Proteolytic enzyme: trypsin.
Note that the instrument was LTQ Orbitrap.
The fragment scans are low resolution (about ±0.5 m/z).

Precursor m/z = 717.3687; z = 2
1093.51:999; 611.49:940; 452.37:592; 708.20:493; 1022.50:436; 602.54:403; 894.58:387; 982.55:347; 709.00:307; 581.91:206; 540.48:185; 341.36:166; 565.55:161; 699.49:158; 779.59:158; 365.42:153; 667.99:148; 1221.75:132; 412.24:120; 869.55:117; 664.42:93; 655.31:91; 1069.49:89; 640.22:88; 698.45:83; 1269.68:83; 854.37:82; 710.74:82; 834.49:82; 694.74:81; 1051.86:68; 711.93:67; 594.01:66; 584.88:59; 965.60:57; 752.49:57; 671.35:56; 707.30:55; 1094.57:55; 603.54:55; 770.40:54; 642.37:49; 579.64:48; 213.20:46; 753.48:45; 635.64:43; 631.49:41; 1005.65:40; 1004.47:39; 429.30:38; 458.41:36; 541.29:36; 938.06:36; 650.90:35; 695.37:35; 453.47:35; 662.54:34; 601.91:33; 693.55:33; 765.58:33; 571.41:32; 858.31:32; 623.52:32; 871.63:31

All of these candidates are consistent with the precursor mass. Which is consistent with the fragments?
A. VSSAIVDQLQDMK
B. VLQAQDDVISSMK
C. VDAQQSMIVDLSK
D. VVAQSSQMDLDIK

Result: B, VLQAQDDVISSMK. Compare the matched b and y ions: 2 for A, 20 for B, 1 for C and 2 for D.

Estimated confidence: confident
Interpreted peaks:
213.20,b2
341.36,b3
365.42,y3
412.24,b4
452.37,y4
453.47,y4+i
540.48,b5
541.29,b5+i
565.55,y5
602.54,y11-H2O(2+)
611.49,y11(2+)
655.31,b6
664.42,y6
667.99,y12(2+)
708.20,p-H2O(2+)
752.49,b7-H2O
770.40,b7
779.59,y7
869.55,b8
894.58,y8
965.60,b9-NH3
982.55,b9
1004.47,y9-H2O
1005.65,y9-NH3
1022.50,y9
1051.86,b10-H2O
1069.49,b10
1093.51,y10
1094.57,y10+i
1221.75,y11
1269.68,b12-H2O